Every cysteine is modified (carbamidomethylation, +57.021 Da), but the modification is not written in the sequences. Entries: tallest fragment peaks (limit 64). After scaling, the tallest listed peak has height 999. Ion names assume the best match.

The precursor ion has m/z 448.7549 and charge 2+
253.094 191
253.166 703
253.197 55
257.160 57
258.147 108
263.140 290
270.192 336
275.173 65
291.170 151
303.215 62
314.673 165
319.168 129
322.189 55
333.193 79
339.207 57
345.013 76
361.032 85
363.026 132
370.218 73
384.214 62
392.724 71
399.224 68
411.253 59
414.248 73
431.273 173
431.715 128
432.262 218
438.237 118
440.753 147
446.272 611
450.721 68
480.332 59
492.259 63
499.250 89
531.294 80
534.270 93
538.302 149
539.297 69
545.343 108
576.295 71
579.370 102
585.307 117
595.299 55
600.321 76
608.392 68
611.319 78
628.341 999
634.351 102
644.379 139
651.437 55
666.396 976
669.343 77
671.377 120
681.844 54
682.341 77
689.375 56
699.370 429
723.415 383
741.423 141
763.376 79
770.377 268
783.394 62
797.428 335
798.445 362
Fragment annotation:
303.215 y_2+ +RK
579.370 y_4+ +YI
666.396 y_5+ +S
797.428 y_6+ +M
399.224 y_6++
576.295 b_5-H2O+
Best candidate: VMSYIRK [95%]
PTMs: none | Monoisotopic mass: 895.4950 Da | Precursor mass error: +0.3 ppm | Explained intensity: 15% | Residues the ladder does not order: Y4-I5, R6-K7

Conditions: The sample originates from Myxococcus xanthus. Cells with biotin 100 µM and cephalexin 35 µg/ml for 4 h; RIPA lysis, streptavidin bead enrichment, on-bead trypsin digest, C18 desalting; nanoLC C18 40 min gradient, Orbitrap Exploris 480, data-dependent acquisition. Protein cleavage by trypsin. Recorded with HCD fragmentation (instrument: Orbitrap Exploris 480).